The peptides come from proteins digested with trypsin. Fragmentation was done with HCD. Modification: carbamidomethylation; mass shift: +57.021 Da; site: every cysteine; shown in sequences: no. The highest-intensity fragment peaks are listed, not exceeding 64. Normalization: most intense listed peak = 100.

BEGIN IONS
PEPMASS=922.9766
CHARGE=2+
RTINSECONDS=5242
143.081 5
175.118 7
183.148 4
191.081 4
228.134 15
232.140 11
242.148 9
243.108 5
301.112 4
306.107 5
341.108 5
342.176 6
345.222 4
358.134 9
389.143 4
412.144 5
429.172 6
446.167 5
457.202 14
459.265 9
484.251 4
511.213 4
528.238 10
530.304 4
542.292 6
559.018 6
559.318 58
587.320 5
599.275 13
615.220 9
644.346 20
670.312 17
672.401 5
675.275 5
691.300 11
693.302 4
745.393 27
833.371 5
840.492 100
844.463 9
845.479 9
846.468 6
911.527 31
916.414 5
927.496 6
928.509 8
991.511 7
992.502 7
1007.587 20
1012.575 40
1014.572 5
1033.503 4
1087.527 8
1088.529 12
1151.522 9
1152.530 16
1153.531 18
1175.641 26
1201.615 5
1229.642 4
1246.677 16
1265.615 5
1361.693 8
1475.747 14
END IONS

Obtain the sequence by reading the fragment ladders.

In neutral form, the 2+ precursor at m/z 922.9766 has a mass of 1843.939 Da.

The y series is read from the C-terminus and starts from water plus a proton (19.018):
y1 175.118: +156.100 = R
y ion 559.318: +384.200 = an unresolved gap
y ion 672.401: +113.083 = L/I
y ion 840.492: +168.091 = a gap consistent with A + P
y ion 911.527: +71.035 = A
y ion 1012.575: +101.048 = T
y ion 1175.641: +163.066 = Y
y ion 1246.677: +71.036 = A
y ion 1361.693: +115.016 = D
y ion 1475.747: +114.054 = N
From the last y ion up to MH+: 369.20 = an unresolved gap

From a start of one proton (1.007), the b ions read from the N-terminal end:
b ion 143.081: +142.074 = perhaps A + A
b ion 242.148: +99.067 = V
b ion 484.251: +242.103 = a gap consistent with N + Q
b ion 599.275: +115.024 = D
b ion 670.312: +71.037 = A
b ion 833.371: +163.059 = Y

Joining the ladders at b 242.148 and y 1475.747: 128.06 = Q

These steps get as far as [142.074 Da]VQNDAYTA[168.091 Da]L[384.200 Da]R, leaving the gaps open. Read L as L or I.

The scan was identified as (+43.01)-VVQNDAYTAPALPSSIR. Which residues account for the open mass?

- (+43.01)-V: calculated 142.074, observed 142.074
- PA: calculated 168.090, observed 168.091
- PSSI: calculated 384.201, observed 384.200
The whole peptide comes to 1843.943 Da, against 1843.939 measured.

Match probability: 0.99
Fragment annotation: 143.08 = b(1)+; 175.12 = y(1)+; 228.13 = int VQ; 242.15 = b(2)+; 243.11 = int QN; 301.11 = int NDA; 342.18 = int VQN; 358.13 = int QND; 429.17 = int QNDA; 457.20 = int VQND; 484.25 = b(4)+; 542.29 = y(5)-NH3+; 559.32 = y(5)+; 599.28 = b(5)+; 670.31 = b(6)+; 672.40 = y(6)+; 833.37 = b(7)+; 840.49 = y(8)+; 911.53 = y(9)+; 916.41 = b(8)-H2O+; 1012.58 = y(10)+; 1175.64 = y(11)+; 1229.64 = y(12)-NH3+; 1246.68 = y(12)+; 1361.69 = y(13)+; 1475.75 = y(14)+